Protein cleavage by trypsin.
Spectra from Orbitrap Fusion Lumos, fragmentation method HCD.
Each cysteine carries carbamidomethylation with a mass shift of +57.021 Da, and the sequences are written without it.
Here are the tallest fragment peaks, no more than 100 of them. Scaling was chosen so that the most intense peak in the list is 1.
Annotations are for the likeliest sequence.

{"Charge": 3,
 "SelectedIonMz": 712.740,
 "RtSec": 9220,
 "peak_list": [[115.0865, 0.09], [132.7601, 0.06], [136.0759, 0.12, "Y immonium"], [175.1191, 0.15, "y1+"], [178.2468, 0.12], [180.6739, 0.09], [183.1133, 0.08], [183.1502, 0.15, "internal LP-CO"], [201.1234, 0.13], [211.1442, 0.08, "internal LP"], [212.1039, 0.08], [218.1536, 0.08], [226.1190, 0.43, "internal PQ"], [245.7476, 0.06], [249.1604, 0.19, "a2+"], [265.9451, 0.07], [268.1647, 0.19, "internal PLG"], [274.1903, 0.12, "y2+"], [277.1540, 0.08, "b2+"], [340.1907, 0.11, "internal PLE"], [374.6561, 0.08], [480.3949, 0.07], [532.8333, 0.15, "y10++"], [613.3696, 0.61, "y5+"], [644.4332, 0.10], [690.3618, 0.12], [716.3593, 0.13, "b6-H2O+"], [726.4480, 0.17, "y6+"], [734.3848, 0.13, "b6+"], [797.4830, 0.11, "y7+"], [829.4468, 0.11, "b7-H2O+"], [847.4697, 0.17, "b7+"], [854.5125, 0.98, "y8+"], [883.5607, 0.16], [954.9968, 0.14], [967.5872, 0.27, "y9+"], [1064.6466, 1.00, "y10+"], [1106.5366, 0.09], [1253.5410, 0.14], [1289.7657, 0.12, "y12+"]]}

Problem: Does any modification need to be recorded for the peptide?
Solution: No modifications to list.

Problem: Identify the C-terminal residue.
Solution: R (arginine).

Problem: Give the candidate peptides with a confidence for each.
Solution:
- YLQTIDLPQPLGALPLEVR (0.99)